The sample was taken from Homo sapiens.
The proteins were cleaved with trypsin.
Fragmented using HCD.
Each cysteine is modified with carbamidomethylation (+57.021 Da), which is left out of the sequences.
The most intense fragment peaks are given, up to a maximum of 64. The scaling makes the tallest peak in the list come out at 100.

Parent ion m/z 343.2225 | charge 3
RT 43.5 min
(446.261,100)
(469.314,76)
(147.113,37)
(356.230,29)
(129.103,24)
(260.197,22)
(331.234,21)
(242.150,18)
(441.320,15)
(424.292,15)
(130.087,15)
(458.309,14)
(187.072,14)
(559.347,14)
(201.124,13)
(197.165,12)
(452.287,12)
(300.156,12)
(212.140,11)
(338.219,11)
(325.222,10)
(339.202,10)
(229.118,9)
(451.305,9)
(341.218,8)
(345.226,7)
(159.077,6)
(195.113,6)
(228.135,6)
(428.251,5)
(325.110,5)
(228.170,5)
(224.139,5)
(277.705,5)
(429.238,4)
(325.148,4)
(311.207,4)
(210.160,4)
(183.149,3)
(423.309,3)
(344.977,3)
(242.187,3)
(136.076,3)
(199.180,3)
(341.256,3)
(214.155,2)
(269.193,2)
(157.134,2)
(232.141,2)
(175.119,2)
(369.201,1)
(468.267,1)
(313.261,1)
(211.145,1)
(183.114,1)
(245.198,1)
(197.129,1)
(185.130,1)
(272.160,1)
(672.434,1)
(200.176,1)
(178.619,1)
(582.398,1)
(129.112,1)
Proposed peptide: KVQLIDALK (0.99)
Modified residues: none; Theoretical neutral mass: 1026.6437 Da; Matched intensity: 79%; Backbone bonds with an ion: 7 of 8; Organism: Homo sapiens; Observed mass: 1026.646 Da; Residues whose order the peaks leave open: K1-V2
Labelled peaks: y1-H2O (129.103) | y1-NH3 (130.087) | y1 (147.113) | int AL-CO (157.134) | int DA-CO (159.077) | b3^2+ (178.619) | int AL (185.130) | int DA (187.072) | a2 (200.176) | int ID-CO (201.124) | b2-H2O (210.160) | b2-NH3 (211.145) | int QL-CO (214.155) | int VQ (228.135) | b2 (228.170) | int ID (229.118) | int QL (242.150) | y2-H2O (242.187) | y2 (260.197) | int IDA (300.156) | y3 (331.234) | b3-H2O (338.219) | b3-NH3 (339.202) | int VQL (341.218) | b3 (356.230) | y4-H2O (428.251) | y4-NH3 (429.238) | a4 (441.320) | y4 (446.261) | b4-H2O (451.305) | b4-NH3 (452.287) | b4 (469.314) | y5 (559.347) | b5 (582.398) | y6 (672.434)